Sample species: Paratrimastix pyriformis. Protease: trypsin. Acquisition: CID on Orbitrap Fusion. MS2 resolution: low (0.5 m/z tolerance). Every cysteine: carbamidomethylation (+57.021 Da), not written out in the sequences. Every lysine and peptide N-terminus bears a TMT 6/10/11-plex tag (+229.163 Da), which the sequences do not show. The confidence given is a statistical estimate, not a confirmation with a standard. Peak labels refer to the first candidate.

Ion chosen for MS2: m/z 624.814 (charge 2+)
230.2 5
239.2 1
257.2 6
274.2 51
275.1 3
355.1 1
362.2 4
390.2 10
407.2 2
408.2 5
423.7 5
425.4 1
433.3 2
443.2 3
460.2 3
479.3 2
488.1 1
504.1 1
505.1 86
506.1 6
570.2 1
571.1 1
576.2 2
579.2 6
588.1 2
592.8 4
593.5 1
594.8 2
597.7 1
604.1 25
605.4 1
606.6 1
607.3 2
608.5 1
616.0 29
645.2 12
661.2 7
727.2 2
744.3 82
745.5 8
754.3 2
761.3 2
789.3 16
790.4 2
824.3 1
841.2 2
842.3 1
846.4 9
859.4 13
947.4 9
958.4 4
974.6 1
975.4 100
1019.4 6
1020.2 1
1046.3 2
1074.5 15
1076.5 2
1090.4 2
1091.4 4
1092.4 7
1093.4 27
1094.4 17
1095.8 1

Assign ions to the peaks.
- 257.2: y2-NH3
- 274.2: y2
- 362.2: a1
- 390.2: b1
- 443.2: y4-NH3
- 460.2: y4
- 505.1: b2
- 506.1: b2 13C
- 604.1: b3
- 616.0: precursor-H2O++
- 645.2: y6
- 661.2: b4
- 744.3: y7
- 745.5: y7 13C
- 761.3: a5
- 789.3: b5
- 790.4: b5 13C
- 846.4: b6
- 859.4: y8
- 947.4: a7
- 958.4: b7-NH3
- 975.4: b7
- 1074.5: b8

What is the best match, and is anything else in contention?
{"CDVGQGEVR": "near certain, 99%"}

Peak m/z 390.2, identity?
The peak at m/z 390.2 is assigned to b1, which represents the first residue (C), charge 1+.

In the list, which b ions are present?
b1, b2, b3, b4, b5, b6, b7 and b8.

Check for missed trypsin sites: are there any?
Count: 0.

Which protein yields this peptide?
Methionyl-tRNA synthetase (PAPYR_8011, A0ABQ8UIQ8), residues 162 to 170.